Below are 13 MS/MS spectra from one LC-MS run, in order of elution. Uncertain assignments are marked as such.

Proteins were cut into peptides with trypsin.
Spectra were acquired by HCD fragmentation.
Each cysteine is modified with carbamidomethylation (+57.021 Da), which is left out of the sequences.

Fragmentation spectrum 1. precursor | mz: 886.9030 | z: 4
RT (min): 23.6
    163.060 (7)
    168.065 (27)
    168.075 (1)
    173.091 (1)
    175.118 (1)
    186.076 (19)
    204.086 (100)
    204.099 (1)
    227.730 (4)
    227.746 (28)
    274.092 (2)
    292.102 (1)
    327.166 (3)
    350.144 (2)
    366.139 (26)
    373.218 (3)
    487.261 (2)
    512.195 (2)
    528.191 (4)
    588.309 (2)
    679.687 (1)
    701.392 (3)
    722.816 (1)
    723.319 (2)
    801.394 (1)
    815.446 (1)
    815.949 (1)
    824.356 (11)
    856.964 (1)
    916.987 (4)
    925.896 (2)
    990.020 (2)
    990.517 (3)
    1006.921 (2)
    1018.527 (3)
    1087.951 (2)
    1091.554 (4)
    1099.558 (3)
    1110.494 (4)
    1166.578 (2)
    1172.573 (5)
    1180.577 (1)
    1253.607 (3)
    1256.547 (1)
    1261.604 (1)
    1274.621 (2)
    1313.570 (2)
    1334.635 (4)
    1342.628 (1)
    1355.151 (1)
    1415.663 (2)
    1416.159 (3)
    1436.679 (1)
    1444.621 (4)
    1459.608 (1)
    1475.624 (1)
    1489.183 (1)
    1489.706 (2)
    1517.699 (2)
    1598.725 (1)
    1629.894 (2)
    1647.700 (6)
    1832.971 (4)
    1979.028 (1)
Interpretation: GKANSTGTLVITNPTR carrying about 1915 Da of N-glycan of unsettled composition - 0.90
Fragment ions: ox HexNAc 204.086, ox HexNAc-2H2O 168.065, ox HexHexNAc 366.139, ox HexNAc-H2O 186.076, Y1^2 916.987, Y2+Fuc^2 1091.554, ox Hex2HexNAc 528.191, Y1 1832.971, Y3^2 1099.558, Y2^2 1018.527, Y1+Fuc^2 iso1 990.517, y6 701.392, y3 373.218, y5 588.309, Y0 1629.894, ox HexHexNAcFuc 512.195, Y1+Fuc^2 990.020, y4 487.261, Y0^2 iso1 815.949, Y4^2 1180.577, Y1+Fuc 1979.028, Y0^2 815.446, Y5^2 1261.604, y1 175.118

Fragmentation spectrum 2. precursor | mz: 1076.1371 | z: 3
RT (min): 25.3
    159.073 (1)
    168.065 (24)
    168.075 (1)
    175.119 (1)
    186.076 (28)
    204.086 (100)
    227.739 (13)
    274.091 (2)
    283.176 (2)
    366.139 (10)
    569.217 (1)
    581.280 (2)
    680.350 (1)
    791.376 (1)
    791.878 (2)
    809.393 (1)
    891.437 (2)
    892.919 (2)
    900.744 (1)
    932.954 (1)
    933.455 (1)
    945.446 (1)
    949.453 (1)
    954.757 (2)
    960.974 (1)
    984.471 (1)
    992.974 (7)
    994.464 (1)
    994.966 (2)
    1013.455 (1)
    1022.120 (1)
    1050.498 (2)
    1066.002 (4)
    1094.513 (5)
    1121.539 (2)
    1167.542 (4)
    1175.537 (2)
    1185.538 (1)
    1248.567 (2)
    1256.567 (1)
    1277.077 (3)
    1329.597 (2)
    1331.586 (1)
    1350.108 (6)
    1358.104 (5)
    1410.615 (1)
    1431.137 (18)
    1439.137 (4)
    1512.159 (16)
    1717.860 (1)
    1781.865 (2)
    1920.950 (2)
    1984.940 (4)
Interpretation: ISPGKN(+1444.53)ATGM(+15.99)EVGWYR - 0.90
Fragment ions: ox HexNAc 204.086, ox HexNAc-H2O 186.076, ox HexNAc-2H2O 168.065, ox HexHexNAc 366.139, Y1^2 992.974, Y2^2 1094.513, Y1+Fuc^2 1066.002, Y1 1984.940, internal-PGK 283.176, Y0^2 891.437, y9-CH4SO 1050.498, y10-CH4SO 1121.539, y4 581.280, y14^2 iso1 791.878, Y3^2 1175.537, Y0 1781.865, y14^2 791.376, y1 175.119, y5 680.350, y8-CH4SO 949.453, y8 1013.455, Y4^2 1256.567, y10 1185.538, y6 809.393

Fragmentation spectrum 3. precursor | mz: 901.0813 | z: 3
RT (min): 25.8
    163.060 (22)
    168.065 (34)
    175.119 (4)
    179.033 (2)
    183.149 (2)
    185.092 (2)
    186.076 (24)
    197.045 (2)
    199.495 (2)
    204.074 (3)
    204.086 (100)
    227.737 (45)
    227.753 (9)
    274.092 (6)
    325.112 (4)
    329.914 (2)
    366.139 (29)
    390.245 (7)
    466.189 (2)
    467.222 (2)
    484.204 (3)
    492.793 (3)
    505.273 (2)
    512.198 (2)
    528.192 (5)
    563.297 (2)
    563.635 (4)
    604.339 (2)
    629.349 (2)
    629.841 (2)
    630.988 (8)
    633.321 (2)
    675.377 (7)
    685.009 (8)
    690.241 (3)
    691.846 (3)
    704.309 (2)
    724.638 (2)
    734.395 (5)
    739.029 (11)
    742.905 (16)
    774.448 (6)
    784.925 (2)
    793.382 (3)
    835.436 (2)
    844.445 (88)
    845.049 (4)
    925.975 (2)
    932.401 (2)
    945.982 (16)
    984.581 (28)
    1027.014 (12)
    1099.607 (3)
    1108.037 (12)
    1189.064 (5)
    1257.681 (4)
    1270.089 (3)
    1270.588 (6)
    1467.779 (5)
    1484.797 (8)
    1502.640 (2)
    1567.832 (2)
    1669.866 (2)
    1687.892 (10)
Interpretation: LNGTDPIVAVDSKR, glycosylated (about 1216 Da of glycan, composition uncertain) - 0.90
Fragment ions: ox HexNAc 204.086, Y1^2 844.445, ox HexNAc-2H2O 168.065, ox HexHexNAc 366.139, y9 984.581, ox HexNAc-H2O 186.076, Y2^2 945.982, Y0^2 742.905, Y4^2 1108.037, Y3^2 1027.014, Y4^3 739.029, Y1 1687.892, Y0 1484.797, Y3^3 685.009, Y2^3 630.988, y6 675.377, y3 390.245, y7 774.448, ox Hex2HexNAc 528.192, Y5^2 1189.064, Y1^3 iso1 563.635, y12 1257.681, y1 175.119, b5-NH3 484.204, y9^2 492.793, y10 1099.607, Y1^3 563.297, y4 505.273, y12^2 629.349, y5 604.339

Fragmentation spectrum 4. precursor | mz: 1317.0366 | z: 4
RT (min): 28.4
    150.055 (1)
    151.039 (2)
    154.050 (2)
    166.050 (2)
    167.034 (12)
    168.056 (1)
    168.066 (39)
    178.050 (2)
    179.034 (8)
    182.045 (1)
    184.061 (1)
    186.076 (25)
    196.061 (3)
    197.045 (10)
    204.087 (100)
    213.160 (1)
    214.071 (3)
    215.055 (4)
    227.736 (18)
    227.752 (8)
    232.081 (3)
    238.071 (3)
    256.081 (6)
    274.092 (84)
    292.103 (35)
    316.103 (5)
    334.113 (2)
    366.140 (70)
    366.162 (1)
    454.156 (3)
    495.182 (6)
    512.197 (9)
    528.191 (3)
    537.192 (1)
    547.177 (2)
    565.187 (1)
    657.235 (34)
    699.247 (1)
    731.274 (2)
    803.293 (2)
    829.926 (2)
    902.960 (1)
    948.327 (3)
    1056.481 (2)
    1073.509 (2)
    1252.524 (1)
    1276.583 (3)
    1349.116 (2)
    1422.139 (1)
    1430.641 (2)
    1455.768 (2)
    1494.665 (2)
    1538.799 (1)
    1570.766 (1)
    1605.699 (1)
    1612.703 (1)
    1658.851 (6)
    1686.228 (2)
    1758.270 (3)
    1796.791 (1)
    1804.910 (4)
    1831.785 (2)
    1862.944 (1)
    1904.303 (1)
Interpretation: not identified

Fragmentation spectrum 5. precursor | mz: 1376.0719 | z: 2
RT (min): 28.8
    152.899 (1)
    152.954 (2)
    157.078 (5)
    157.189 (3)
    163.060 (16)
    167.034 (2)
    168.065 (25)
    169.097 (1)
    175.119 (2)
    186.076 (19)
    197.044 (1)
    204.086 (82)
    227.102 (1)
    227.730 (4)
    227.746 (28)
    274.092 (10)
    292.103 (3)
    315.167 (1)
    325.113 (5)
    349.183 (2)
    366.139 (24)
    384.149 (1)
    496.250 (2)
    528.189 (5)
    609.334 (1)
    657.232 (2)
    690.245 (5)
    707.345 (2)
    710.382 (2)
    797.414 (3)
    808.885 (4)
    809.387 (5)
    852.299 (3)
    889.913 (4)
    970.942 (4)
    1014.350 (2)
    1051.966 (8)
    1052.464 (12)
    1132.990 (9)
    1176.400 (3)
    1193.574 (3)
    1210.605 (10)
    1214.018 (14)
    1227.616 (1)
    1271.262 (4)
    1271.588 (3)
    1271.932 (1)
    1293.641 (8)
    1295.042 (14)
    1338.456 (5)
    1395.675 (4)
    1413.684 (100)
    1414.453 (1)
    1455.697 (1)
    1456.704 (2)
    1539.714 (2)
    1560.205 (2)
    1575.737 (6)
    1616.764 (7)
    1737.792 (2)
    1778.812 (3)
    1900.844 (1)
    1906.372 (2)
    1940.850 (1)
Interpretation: GELNSTLFSSR, glycosylated (about 1541 Da of glycan, composition uncertain) - 0.90
Fragment ions: Y1 1413.684, ox HexNAc 204.086, ox HexNAc-2H2O 168.065, ox HexHexNAc 366.139, ox HexNAc-H2O 186.076, Y5^2 iso1 1052.464, Y0 1210.605, Y5^2 1051.966, Y2 1616.764, ox Hex2HexNAc 528.189, Y2^2 iso1 809.387, Y3^2 889.913, Y2^2 808.885, Y4^2 970.942, y7 797.414, Y3 1778.812, y4 496.250, y3 349.183, y6 710.382, y1 175.119, Y1^2 707.345, y5 609.334, internal-LNS 315.167

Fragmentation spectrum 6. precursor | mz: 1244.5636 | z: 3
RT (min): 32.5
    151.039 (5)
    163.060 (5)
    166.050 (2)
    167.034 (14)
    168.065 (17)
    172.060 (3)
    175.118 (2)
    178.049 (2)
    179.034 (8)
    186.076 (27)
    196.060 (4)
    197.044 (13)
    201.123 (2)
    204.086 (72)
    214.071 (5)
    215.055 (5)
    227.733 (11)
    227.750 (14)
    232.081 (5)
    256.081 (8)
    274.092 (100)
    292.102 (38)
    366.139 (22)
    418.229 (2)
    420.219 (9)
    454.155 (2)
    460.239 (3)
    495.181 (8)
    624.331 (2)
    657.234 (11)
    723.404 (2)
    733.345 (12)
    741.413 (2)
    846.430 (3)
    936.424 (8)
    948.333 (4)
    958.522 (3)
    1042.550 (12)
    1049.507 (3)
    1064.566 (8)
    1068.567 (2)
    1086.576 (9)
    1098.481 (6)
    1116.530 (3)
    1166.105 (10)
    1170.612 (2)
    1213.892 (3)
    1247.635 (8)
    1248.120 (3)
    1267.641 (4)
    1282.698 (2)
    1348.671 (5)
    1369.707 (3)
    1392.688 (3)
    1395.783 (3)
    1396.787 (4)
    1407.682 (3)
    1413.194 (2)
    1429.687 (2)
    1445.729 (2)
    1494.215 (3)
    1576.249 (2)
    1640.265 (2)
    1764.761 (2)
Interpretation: TVLTGTSVQAQPVLPTDSASR, carrying O-linked sugar of composition HexNAc2Hex2NeuAc3 (+1603.551 Da) at an undetermined site - 0.90
Fragment ions: ox NeuAc-H2O 274.092, ox HexNAc 204.086, ox NeuAc 292.102, ox HexNAc-H2O 186.076, ox HexHexNAc 366.139, ox HexNAc-2H2O 168.065, y10 1042.550, y7 733.345, ox HexHexNAcNeuAc 657.234, Y1^2 1166.105, y4 420.219, b11 1086.576, Y0^2 1064.566, b14 iso1 1396.787, y13 1369.707, y8 846.430, b14 1395.783, b10 958.522, b11-H2O 1068.567, b8-H2O 741.413, b13 1282.698, y1 175.118, y11 1170.612, b2 201.123

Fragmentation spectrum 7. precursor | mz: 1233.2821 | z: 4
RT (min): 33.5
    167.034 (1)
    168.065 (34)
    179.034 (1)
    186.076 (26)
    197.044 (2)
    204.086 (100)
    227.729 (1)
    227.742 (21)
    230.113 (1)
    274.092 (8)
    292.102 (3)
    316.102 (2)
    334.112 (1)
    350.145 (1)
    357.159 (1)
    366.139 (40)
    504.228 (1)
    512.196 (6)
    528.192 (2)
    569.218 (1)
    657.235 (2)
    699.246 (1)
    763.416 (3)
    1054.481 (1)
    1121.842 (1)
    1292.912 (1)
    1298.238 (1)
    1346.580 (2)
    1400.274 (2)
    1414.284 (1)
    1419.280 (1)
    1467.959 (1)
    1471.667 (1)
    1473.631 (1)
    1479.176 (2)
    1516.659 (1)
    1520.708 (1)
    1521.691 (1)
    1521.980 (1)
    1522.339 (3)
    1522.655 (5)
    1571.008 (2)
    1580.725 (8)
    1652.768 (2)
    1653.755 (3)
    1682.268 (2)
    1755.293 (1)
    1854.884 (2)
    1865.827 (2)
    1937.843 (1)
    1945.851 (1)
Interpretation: no reliable match

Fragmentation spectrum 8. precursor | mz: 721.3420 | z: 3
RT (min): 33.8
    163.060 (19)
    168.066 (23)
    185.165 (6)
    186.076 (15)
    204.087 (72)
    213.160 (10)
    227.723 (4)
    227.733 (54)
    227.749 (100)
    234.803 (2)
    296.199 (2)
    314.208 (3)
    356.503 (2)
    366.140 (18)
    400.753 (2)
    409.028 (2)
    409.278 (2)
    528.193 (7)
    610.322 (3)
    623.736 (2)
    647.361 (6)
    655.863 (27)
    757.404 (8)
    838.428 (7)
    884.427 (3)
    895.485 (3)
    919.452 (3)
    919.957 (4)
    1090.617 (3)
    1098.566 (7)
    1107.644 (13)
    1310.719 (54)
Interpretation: VLTLAN(+1054.37)FTTK - 0.90
Fragment ions: ox HexNAc 204.087, Y1 1310.719, Y1^2 655.863, ox HexNAc-2H2O 168.066, ox HexHexNAc 366.140, ox HexNAc-H2O 186.076, Y0 1107.644, b2 213.160, Y2^2 757.404, Y3^2 838.428, ox Hex2HexNAc 528.193, a2 185.165, Y4^2 iso1 919.957, y5 610.322, Y4^2 919.452, y8 895.485, b3 314.208, b3-H2O 296.199, b4-H2O 409.278

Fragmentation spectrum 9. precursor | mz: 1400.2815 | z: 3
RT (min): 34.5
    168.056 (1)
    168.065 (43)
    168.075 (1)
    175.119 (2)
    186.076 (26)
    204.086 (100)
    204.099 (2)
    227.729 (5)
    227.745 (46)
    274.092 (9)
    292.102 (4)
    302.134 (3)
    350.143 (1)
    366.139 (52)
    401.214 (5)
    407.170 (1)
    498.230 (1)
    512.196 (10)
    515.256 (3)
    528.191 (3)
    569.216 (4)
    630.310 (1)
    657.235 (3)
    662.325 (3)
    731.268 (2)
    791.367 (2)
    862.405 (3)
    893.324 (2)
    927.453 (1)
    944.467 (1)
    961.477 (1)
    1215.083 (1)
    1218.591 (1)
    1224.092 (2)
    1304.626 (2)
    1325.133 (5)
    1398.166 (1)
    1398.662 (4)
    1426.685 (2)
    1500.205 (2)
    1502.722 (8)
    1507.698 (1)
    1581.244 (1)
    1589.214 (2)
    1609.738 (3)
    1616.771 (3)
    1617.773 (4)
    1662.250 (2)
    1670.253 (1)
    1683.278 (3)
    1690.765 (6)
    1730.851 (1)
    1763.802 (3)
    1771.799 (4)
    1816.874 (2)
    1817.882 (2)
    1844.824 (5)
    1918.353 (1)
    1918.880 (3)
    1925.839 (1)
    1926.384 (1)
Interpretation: SDVLNTSLNPTSQQVAEFNPER, glycosylated (about 1753 Da of glycan, composition uncertain) - 0.90
Fragment ions: ox HexNAc 204.086, ox HexHexNAc 366.139, ox HexNAc-2H2O 168.065, ox HexNAc-H2O 186.076, ox HexHexNAcFuc 512.196, y13 1502.722, Y1^2 1325.133, y3 401.214, Y1+Fuc^2 iso1 1398.662, y14 iso1 1617.773, ox Hex2HexNAc 528.191, y4 515.256, y7 862.405, y14 1616.771, b3 302.134, y5 662.325, y1 175.119, y16 iso1 1817.882, y6 791.367, Y2^2 1426.685, y11 1304.626, y16 1816.874, y8 961.477, b9 944.467, Y3^2 1507.698, b6 630.310, Y1+Fuc^2 1398.166, y4-NH3 498.230

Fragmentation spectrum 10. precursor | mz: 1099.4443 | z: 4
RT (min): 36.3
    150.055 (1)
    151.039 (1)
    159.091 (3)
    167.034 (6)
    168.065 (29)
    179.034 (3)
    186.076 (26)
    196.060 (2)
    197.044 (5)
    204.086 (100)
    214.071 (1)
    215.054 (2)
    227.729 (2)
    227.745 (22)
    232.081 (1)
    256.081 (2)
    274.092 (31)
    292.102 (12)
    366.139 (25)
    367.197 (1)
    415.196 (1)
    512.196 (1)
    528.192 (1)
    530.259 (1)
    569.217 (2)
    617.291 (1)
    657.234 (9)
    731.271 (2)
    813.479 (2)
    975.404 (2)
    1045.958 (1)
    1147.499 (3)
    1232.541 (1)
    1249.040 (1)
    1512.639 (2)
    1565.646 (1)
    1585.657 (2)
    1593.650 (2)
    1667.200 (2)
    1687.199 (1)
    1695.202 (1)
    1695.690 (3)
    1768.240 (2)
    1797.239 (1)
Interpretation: LDWLGN(+2303.84)CSGLNDESYGYK - 0.90
Fragment ions: ox HexNAc 204.086, ox NeuAc-H2O 274.092, ox HexNAc-2H2O 168.065, ox HexNAc-H2O 186.076, ox HexHexNAc 366.139, ox NeuAc 292.102, ox HexHexNAcNeuAc 657.234, Y1^2 1147.499, Imm-W 159.091, y8 975.404, y5 617.291, ox Hex2HexNAc 528.192, y3 367.197, ox HexHexNAcFuc 512.196, y4 530.259, Y0^2 1045.958, Y2^2 1249.040, y11 1232.541, b3 415.196

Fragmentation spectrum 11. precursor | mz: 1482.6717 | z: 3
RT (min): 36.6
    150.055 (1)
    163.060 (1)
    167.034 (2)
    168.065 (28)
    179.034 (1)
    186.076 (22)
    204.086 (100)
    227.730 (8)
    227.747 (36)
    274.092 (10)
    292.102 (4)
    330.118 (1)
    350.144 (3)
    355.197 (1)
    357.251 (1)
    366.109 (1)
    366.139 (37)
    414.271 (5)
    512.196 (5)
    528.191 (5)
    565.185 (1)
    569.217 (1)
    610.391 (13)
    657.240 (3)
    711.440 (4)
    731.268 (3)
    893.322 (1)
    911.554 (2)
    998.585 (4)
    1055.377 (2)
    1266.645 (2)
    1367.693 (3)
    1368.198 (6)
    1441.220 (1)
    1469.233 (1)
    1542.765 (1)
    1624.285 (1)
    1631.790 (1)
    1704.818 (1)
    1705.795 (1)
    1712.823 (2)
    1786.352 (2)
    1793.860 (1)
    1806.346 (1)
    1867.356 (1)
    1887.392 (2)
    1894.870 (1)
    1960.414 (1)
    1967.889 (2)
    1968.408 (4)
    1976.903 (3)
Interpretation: SVSVAAGDSATLNCTVSSLTPVGPIK plus an N-glycan near 1915 Da; its composition is open - 0.90
Fragment ions: ox HexNAc 204.086, ox HexHexNAc 366.139, ox HexNAc-2H2O 168.065, ox HexNAc-H2O 186.076, y6 610.391, Y1^2 iso1 1368.198, ox HexHexNAcFuc 512.196, y4 414.271, ox Hex2HexNAc 528.191, y10 998.585, y7 711.440, Y1^2 1367.693, y9 911.554, b4-H2O 355.197, Y2^2 1469.233, y3 357.251

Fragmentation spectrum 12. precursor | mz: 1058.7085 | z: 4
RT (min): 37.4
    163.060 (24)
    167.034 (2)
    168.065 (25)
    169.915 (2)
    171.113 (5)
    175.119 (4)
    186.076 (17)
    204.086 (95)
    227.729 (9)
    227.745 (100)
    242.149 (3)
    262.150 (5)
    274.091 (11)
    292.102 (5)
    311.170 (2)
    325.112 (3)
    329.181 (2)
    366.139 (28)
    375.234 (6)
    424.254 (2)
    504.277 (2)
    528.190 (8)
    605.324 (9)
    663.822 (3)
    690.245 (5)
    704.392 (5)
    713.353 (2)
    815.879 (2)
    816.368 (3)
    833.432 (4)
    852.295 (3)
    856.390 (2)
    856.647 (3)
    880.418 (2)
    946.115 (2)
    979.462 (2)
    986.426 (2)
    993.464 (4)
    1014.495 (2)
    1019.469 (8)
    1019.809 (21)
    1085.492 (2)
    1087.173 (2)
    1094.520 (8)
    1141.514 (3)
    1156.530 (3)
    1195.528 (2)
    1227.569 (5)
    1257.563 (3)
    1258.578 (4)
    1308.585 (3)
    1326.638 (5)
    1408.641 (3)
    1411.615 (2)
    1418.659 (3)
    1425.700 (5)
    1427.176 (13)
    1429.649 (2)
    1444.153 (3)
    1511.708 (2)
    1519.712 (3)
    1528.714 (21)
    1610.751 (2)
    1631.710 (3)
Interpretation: GIASLTMDTHEAVVGNYTCEVTELSR plus an N-glycan near 1378 Da; its composition is open - 0.90
Fragment ions: ox HexNAc 204.086, ox HexHexNAc 366.139, ox HexNAc-2H2O 168.065, Y1^2 1528.714, Y1^3 iso1 1019.809, ox HexNAc-H2O 186.076, Y0^2 1427.176, y5 605.324, ox Hex2HexNAc 528.190, Y1^3 1019.469, y9 1094.520, y3 375.234, b2 171.113, y2 262.150, b13 1326.638, y6 704.392, b14 1425.700, b12 1227.569, y7 833.432, y8 993.464, y1 175.119, b3 242.149, b13^2 663.822, b11 1156.530, b4 329.181, b5-H2O 424.254, b17^2 880.418, b14^2 713.353, y12-NH3 1411.615, Y2^3 1087.173, y4 504.277, b4-H2O 311.170

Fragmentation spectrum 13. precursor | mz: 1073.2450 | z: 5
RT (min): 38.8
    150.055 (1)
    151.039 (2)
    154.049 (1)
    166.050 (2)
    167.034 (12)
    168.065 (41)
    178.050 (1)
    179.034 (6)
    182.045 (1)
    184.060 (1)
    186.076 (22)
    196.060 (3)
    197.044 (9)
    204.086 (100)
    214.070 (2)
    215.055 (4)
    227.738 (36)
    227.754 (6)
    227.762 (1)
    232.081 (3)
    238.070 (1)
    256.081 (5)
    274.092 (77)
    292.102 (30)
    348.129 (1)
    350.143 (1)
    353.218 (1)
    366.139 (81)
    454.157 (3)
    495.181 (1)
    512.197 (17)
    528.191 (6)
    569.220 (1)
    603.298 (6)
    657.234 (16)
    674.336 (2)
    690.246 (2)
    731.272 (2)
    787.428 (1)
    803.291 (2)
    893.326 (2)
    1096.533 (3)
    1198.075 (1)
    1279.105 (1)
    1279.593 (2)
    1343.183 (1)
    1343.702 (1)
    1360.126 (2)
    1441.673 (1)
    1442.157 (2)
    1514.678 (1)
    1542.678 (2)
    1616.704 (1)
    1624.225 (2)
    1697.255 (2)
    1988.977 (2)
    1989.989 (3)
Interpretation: not identified